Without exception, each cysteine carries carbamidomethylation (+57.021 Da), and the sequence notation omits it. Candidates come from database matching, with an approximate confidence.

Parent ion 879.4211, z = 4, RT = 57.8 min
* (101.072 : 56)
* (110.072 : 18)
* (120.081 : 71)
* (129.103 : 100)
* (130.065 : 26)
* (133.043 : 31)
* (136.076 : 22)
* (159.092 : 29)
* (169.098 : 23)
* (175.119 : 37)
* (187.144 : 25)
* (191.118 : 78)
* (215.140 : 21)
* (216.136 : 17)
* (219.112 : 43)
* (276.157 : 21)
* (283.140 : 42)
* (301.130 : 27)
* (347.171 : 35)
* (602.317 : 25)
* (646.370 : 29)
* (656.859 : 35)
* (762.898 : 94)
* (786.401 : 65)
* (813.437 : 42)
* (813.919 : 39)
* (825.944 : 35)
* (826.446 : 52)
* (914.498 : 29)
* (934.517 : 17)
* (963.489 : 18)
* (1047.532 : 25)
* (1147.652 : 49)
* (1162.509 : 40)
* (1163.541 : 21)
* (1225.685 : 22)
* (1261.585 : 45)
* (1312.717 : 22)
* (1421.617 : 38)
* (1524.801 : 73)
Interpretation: AFQYVETHGEVCPANWTPDSPTIKPSPAASKE (0.90)
Mods: only the fixed ones
Mass error: +1.2 ppm
Backbone bonds with an ion: 14 of 31
Species: Homo sapiens
Identified fragments: Q immonium at 101.072; H immonium at 110.072; F immonium at 120.081; C(cam) immonium at 133.043; Y immonium at 136.076; W immonium at 159.092; internal-PA at 169.098; internal-TI-CO at 187.144; a2+ at 191.118; internal-TI at 215.140; internal-SK at 216.136; b2+ at 219.112; y2+ at 276.157; internal-PAN at 283.140; internal-NW at 301.130; b3+ at 347.171; y6+ at 602.317; y13++ at 656.859; y15++ at 762.898; y8+ at 786.401; y16++ at 813.437; y9+ at 914.498; y18++ at 963.489; y20++ at 1047.532; b10+ at 1162.509; y12+ at 1225.685; b11+ at 1261.585; y13+ at 1312.717; b12+ at 1421.617; y15+ at 1524.801

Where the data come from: The sample was obtained from Homo sapiens. Sample details: material: liver tissue; method: LC-MS/MS, Q Exactive HF. Fragmentation technique: HCD.